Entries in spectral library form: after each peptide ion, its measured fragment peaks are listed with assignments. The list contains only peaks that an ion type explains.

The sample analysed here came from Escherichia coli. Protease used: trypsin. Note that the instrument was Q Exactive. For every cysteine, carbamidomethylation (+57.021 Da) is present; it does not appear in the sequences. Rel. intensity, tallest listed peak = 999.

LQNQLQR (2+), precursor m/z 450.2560
{84.045, 32} Q-NH3 immonium
{86.097, 999} L/I immonium
{101.071, 40} Q immonium
{175.119, 106} y1
{214.154, 11} a2
{225.123, 63} b2-NH3
{242.149, 110} b2
{243.109, 33} internal QN
{286.150, 24} y2-NH3
{303.178, 57} y2
{356.191, 19} b3
{416.261, 36} y3
{544.320, 29} y4
{641.337, 27} y5-NH3
{658.362, 228} y5
{769.393, 39} y6-NH3
{786.419, 30} y6
ID confidence: confident, 99%

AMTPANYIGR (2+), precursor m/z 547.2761
{86.097, 762} L/I immonium
{136.076, 999} Y immonium
{141.102, 115} internal PA-CO
{169.097, 112} internal PA
{175.090, 635} a2
{175.119, 58} y1
{203.084, 507} b2
{232.139, 38} y2
{233.094, 63} internal MT
{249.159, 830} internal YI-CO
{277.154, 378} internal YI
{283.141, 46} internal PAN
{304.132, 54} b3
{345.224, 56} y3
{622.332, 195} y5
{693.365, 215} y6
{790.419, 604} y7
{891.464, 68} y8
ID confidence: confident, 99%

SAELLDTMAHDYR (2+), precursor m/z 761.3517
{110.072, 55} H immonium
{131.082, 344} a2
{136.076, 50} Y immonium
{159.076, 960} b2
{175.119, 180} y1
{199.180, 57} internal LL-CO
{201.086, 50} internal AE
{215.139, 131} internal EL-CO
{217.081, 36} internal DT
{227.175, 61} internal LL
{243.133, 125} internal EL
{288.119, 999} b3
{338.182, 746} y2
{373.206, 71} a4
{383.189, 46} b4-H2O
{401.200, 238} b4
{453.211, 58} y3
{514.290, 44} b5
{590.269, 150} y4
{661.301, 113} y5
{792.344, 169} y6
{893.397, 311} y7
{990.395, 55} y8-H2O
{1008.414, 482} y8
{1121.507, 360} y9
{1184.504, 55} b11
{1234.592, 132} y10
ID confidence: confident, 99%

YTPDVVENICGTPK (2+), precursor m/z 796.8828
{129.103, 94} y1-H2O
{136.076, 260} Y immonium
{147.113, 52} y1
{159.077, 17} internal GT
{185.092, 162} internal PD-CO
{213.087, 999} internal PD
{226.154, 63} y2-H2O
{237.123, 455} a2
{244.165, 435} y2
{265.118, 212} b2
{312.155, 697} internal PDV
{345.209, 17} y3
{384.224, 60} y4-H2O
{402.234, 76} y4
{411.223, 104} internal PDVV
{413.203, 20} internal TPDV
{540.266, 73} internal PDVVE
{544.257, 18} y5-H2O
{558.253, 26} b5-H2O
{562.266, 167} y5
{654.313, 47} internal PDVVEN
{789.393, 189} y7
{1017.501, 433} y9
{1116.573, 174} y10
{1231.597, 185} y11
{1328.653, 293} y12
ID confidence: confident, 99%

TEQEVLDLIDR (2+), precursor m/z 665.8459
{101.071, 999} Q immonium
{102.055, 240} E immonium
{175.119, 734} y1
{203.102, 925} a2
{213.087, 90} b2-H2O
{229.118, 67} internal EV
{230.113, 104} internal EQ-CO
{231.097, 638} b2
{240.097, 238} internal EQ-H2O
{258.109, 450} internal EQ
{273.118, 70} y2-NH3
{290.146, 121} y2
{357.179, 99} internal QEV
{359.157, 119} b3
{488.199, 243} b4
{516.314, 410} y4
{631.341, 634} y5
{744.426, 672} y6
{843.493, 633} y7
{972.536, 453} y8
{1100.585, 340} y9
ID confidence: confident, 99%

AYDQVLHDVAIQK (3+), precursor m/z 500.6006
{110.071, 88} H immonium
{129.102, 135} y1-H2O
{130.086, 91} y1-NH3
{136.076, 999} Y immonium
{143.118, 36} internal VA-CO
{147.113, 127} y1
{157.133, 61} internal AI-CO
{171.112, 31} internal VA
{185.128, 27} internal AI
{207.113, 535} a2
{235.107, 71} b2
{244.092, 244} internal DQ
{251.102, 13} internal YD-CO
{251.149, 10} internal LH
{253.093, 14} internal HD
{257.161, 66} y2-H2O
{258.144, 114} y2-NH3
{275.170, 46} y2
{279.097, 20} internal YD
{286.139, 13} internal DVA
{343.160, 81} internal DQV
{366.179, 11} internal LHD
{388.255, 24} y3
{407.154, 24} internal YDQ
{423.198, 27} internal HDVA
{459.291, 33} y4
{465.245, 13} internal VLHD
{558.358, 14} y5
{673.394, 46} y6
{810.445, 77} y7
{923.525, 69} y8
{1022.594, 10} y9
ID confidence: confident, 99%